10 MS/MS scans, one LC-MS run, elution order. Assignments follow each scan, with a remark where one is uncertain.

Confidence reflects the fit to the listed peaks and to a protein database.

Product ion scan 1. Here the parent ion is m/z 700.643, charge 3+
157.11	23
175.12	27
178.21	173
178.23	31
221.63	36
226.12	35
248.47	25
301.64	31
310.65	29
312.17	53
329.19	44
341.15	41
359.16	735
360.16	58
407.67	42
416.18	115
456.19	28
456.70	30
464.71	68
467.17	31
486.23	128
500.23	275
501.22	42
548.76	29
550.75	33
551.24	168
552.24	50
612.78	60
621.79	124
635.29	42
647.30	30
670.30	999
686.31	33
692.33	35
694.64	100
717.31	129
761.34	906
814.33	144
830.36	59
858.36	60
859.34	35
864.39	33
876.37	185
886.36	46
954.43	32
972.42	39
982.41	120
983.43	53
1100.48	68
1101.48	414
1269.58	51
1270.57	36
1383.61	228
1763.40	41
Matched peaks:
* 157.11 = b2^2
* 175.12 = y1
* 221.63 = b3^2
* 226.12 = internal PQ
* 301.64 = b4^2
* 312.17 = y3-NH3
* 329.19 = y3
* 341.15 = internal PQN[Deamidated]
* 359.16 = b5^2
* 407.67 = b6-NH3^2
* 416.18 = b6^2
* 456.19 = b7-NH3^2
* 464.71 = b7^2
* 500.23 = b8^2
* 548.76 = b9^2
* 551.24 = y11^2
* 612.78 = b10^2
* 635.29 = y13^2
* 647.30 = y6
* 670.30 = b11^2
* 686.31 = y7-H2O
* 694.64 = precursor-H2O^3
* 717.31 = b5
* 761.34 = y8
* 814.33 = b6-NH3
* 858.36 = y9-H2O
* 859.34 = y9-NH3
* 876.37 = y9
* 886.36 = b16^2
* 972.42 = y18^2
* 982.41 = b8-NH3
* 1101.48 = y11
* 1269.58 = y13
* 1383.61 = y14
First choice: RREC[Carbamidomethyl]DNPAPQN[Deamidated]GGASC[Carbamidomethyl]PGR
Est. probability: 99%
Alternative assignments: -
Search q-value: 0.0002

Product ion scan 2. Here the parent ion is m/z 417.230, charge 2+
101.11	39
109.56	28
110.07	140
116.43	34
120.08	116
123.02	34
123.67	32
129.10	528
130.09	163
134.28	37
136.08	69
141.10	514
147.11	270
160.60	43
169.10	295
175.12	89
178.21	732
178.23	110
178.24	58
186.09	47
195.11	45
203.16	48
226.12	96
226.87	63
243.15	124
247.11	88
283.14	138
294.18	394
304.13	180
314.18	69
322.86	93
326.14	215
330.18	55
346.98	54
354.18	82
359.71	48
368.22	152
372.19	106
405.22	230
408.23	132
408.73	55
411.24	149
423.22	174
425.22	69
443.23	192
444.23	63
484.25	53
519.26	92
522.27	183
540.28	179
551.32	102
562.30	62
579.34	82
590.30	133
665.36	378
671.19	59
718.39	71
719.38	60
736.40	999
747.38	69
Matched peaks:
* 101.11 = immonium K
* 120.08 = immonium F
* 129.10 = y1-H2O
* 130.09 = y1-NH3
* 141.10 = a2
* 147.11 = y1
* 169.10 = b2
* 186.09 = internal AN
* 243.15 = internal NK
* 283.14 = b3
* 294.18 = y2
* 314.18 = internal ANK
* 354.18 = internal NKE-H2O
* 372.19 = internal NKE
* 405.22 = y3-H2O
* 411.24 = b4
* 423.22 = y3
* 443.23 = internal ANKE
* 519.26 = internal NKEF
* 522.27 = b5-H2O
* 540.28 = b5
* 551.32 = y4
* 665.36 = y5
* 718.39 = y6-H2O
* 719.38 = y6-NH3
* 736.40 = y6
First choice: PANKEFK
Est. probability: 99%
Alternative assignments: -
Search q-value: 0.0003 | Cleavage: one end was not made by the enzyme

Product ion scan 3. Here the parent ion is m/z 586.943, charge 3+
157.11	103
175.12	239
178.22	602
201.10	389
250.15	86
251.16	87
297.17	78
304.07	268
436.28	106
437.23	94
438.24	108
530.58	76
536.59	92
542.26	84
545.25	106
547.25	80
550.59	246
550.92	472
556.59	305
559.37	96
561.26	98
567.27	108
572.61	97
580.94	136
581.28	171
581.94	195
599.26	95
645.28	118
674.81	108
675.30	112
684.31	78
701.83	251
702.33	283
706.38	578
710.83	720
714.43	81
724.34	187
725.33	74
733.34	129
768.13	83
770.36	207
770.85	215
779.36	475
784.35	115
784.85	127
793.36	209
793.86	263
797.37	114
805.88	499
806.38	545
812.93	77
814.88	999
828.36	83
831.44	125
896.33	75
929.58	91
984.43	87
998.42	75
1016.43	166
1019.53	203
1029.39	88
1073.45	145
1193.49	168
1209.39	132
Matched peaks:
* 157.11 = y1-H2O
* 175.12 = y1
* 201.10 = b2-H2O
* 438.24 = y8^2
* 580.94 = precursor-H2O^3
* 581.28 = precursor-NH3^3
* 724.34 = b13^2
* 770.85 = y13^2
* 784.35 = b14-NH3^2
* 784.85 = b14-NH3^2 iso1
* 797.37 = y14-H2O^2
* 806.38 = y14^2
First choice: FALVREDGGGHRVHR with an iron(III) ion in place of three protons (+52.911 Da); the site is not settled
Est. probability: 40%
Alternative assignments: -

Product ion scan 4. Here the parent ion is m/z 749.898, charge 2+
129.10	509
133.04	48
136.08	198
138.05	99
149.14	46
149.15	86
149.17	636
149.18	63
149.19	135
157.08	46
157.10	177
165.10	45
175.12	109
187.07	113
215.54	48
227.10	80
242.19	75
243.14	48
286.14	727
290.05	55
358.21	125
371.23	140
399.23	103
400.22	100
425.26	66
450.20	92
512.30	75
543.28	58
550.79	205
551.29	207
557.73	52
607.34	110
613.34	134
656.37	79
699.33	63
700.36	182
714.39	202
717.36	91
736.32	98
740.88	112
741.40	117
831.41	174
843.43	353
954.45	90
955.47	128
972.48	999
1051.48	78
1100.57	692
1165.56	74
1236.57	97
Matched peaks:
* 129.10 = a2
* 157.10 = b2
* 175.12 = y1
* 187.07 = internal GE
* 242.19 = internal IK
* 243.14 = internal EI
* 286.14 = b3
* 371.23 = a4
* 399.23 = b4
* 425.26 = y3
* 512.30 = y4
* 550.79 = y9^2
* 551.29 = y9^2 iso1
* 607.34 = y10^2
* 613.34 = y5
* 656.37 = b6
* 700.36 = y12^2
* 714.39 = y6
* 843.43 = y7
* 972.48 = y8
* 1100.57 = y9
First choice: VGEIKEETTSHLR
Est. probability: 99%
Alternative assignments: -
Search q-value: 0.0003 | Organism: Macaca mulatta | Cleavage: one end was not made by the enzyme

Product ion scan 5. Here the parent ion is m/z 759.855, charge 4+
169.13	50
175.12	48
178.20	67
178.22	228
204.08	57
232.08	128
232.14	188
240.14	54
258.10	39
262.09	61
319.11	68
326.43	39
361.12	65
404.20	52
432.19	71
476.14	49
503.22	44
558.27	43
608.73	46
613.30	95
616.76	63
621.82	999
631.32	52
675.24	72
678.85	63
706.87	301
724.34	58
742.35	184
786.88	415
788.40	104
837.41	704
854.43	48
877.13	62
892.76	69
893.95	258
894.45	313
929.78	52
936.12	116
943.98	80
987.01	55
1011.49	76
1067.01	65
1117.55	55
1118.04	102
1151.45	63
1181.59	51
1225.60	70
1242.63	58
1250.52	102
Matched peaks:
* 175.12 = y1
* 204.08 = a2
* 232.08 = b2
* 232.14 = y2
* 262.09 = internal TC[Carbamidomethyl]
* 319.11 = internal TC[Carbamidomethyl]G
* 361.12 = b3
* 432.19 = internal ITC[Carbamidomethyl]G
* 476.14 = b4
* 613.30 = y12-NH3^2
* 616.76 = b11-H2O^2
* 621.82 = y12^2
* 675.24 = b6
* 706.87 = y14^2
* 786.88 = y15^2
* 837.41 = y16^2
* 854.43 = y24^3
* 892.76 = y25^3
* 893.95 = y17^2
* 894.45 = y17^2 iso1
* 987.01 = y19^2
* 1067.01 = y20^2
* 1117.55 = y21^2
* 1118.04 = y21^2 iso1
* 1151.45 = b10
* 1181.59 = y22^2
* 1225.60 = y12-NH3
* 1242.63 = y12
* 1250.52 = b11
First choice: AC[Carbamidomethyl]EDAQKTC[Carbamidomethyl]SVITC[Carbamidomethyl]GIPVTNGTP[Oxidation]GRDGR
Est. probability: 70%
Alternative assignments: -

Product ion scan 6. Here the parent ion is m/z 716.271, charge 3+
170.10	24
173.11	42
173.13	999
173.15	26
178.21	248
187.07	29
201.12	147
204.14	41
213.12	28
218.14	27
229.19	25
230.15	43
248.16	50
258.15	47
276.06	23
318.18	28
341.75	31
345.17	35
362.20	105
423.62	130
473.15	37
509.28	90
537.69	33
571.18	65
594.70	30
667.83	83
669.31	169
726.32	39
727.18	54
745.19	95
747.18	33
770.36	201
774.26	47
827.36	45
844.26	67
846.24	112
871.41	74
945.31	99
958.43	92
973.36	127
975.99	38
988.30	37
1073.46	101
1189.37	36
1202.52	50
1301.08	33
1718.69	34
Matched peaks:
* 173.13 = a2
* 201.12 = b2
* 230.15 = a3
* 248.16 = y2
* 258.15 = b3
* 345.17 = y3-NH3
* 362.20 = y3
* 509.28 = y4
* 571.18 = b5
* 669.31 = y5
* 770.36 = y6
* 846.24 = b7
* 871.41 = y7
* 945.31 = b8
* 958.43 = y8
* 1073.46 = y9
* 1189.37 = b10
* 1202.52 = y10
* 1718.69 = y14-H2O
First choice: SLGEC[Carbamidomethyl]C[Carbamidomethyl]DVEDSTTC[Carbamidomethyl]FNTK + an aluminium ion in place of three protons (+23.958 Da) (site open)
Est. probability: 90%
Alternative assignments: -
Organism: Macaca mulatta

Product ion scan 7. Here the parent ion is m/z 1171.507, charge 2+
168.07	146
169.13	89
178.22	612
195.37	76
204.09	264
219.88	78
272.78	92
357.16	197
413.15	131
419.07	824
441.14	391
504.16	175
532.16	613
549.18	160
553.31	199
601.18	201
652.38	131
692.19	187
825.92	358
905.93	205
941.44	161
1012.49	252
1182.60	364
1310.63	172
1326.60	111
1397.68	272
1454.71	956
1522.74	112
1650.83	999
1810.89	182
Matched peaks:
* 357.16 = internal C[Carbamidomethyl]PV
* 419.07 = b3
* 504.16 = a4
* 532.16 = b4
* 549.18 = internal DC[Carbamidomethyl]IC[Carbamidomethyl]
* 553.31 = y4
* 652.38 = y5
* 692.19 = b5
* 825.92 = y15^2
* 905.93 = y16^2
* 941.44 = y7
* 1012.49 = y8
* 1182.60 = y10
* 1397.68 = y12
* 1454.71 = y13
* 1650.83 = y15
First choice: C[Pyro-carbamidomethyl]DC[Carbamidomethyl]IC[Carbamidomethyl]PVGSQGLAC[Carbamidomethyl]EVSYRK
Est. probability: 75%
Alternative assignments: -

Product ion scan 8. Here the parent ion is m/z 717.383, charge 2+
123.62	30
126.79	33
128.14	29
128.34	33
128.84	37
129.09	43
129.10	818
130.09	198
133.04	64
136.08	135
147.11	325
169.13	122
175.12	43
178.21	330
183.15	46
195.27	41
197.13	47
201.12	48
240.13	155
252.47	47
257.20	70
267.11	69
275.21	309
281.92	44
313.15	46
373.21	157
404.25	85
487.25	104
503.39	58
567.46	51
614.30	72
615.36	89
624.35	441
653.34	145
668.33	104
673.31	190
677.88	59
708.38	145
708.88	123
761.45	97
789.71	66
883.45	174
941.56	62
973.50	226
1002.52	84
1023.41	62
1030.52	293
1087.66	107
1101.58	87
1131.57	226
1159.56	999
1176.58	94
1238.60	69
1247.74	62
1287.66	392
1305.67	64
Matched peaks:
* 129.10 = y1-H2O
* 130.09 = y1-NH3
* 133.04 = immonium C(cam)
* 147.11 = y1
* 257.20 = y2-H2O
* 275.21 = y2
* 404.25 = y3
* 487.25 = internal PLFE
* 615.36 = y10-H2O^2
* 624.35 = y10^2
* 673.31 = b6
* 708.38 = precursor-H2O^2
* 708.88 = precursor-NH3^2
* 761.45 = y6
* 883.45 = b8
* 1002.52 = a9
* 1030.52 = b9
* 1087.66 = y9
* 1131.57 = a10
* 1159.56 = b10
* 1287.66 = b11
First choice: ADC[Carbamidomethyl]GLRPLFEKK
Est. probability: 99%
Alternative assignments: -
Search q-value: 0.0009 | Cleavage: one end was not made by the enzyme

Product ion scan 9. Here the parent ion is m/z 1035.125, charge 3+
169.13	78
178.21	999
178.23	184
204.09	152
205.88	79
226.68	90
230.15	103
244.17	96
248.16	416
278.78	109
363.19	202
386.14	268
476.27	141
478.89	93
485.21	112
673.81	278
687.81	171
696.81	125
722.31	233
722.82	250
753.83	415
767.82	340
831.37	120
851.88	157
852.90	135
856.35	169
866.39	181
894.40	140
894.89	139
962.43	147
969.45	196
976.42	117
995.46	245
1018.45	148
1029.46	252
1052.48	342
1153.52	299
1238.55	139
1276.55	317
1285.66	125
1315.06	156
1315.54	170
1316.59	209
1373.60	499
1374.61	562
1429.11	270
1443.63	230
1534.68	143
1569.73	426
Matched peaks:
* 230.15 = y2-H2O
* 248.16 = y2
* 363.19 = y3
* 386.14 = b3
* 476.27 = y4
* 485.21 = b4
* 687.81 = b11^2
* 767.82 = b12^2
* 894.40 = b15^2
* 995.46 = y8
* 1029.46 = precursor-NH3^3
* 1052.48 = y9
* 1153.52 = y10
* 1316.59 = y11
* 1373.60 = y12
* 1374.61 = b11
* 1569.73 = y14
First choice: C[Pyro-carbamidomethyl]LEVEGHRLC[Carbamidomethyl]HC[Carbamidomethyl]PVGYTGPFC[Carbamidomethyl]DLDTK
Est. probability: 40%
Alternative assignments: -

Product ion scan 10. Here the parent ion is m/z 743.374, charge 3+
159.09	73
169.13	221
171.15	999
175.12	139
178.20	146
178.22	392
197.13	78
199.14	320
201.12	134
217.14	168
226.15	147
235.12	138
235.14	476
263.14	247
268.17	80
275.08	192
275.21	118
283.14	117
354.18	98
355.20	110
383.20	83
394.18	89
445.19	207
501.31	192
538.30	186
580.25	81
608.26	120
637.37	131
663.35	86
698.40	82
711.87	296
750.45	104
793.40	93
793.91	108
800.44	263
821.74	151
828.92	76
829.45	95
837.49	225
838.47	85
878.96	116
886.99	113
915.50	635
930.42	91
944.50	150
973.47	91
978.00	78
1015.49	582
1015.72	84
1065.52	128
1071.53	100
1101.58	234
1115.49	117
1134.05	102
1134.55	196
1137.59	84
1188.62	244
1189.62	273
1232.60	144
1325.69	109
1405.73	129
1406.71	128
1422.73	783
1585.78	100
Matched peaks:
* 159.09 = immonium W
* 171.15 = a2
* 175.12 = y1
* 199.14 = b2
* 201.12 = internal IS
* 235.12 = internal PH
* 275.08 = internal GGC[Carbamidomethyl]
* 663.35 = y10^2
* 711.87 = y11^2
* 793.40 = y12^2
* 800.44 = y6-H2O
* 828.92 = y13^2
* 915.50 = y7
* 1015.49 = y17^2
* 1101.58 = y8
* 1188.62 = y9
* 1189.62 = y9 iso1
* 1325.69 = y10
* 1405.73 = y11-NH3
* 1422.73 = y11
* 1585.78 = y12
First choice: VVGGC[Carbamidomethyl]VAYPHSWPW[Oxidation]QISLR
Est. probability: 65%
Alternative assignments: VVGGC[Carbamidomethyl]VAYPHSWP[Oxidation]WQISLR 10%

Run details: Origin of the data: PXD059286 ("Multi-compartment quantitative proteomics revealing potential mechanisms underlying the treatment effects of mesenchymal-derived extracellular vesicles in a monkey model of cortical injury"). The sample material stems from Macaca mulatta. The sample: material: depleted plasma; health: cortical injury of primary motor cortex; time: 14 days after injury (before second infusion). Enzymatic digestion was performed using trypsin. MS2 spectra: HCD, acquired on Orbitrap Fusion Lumos.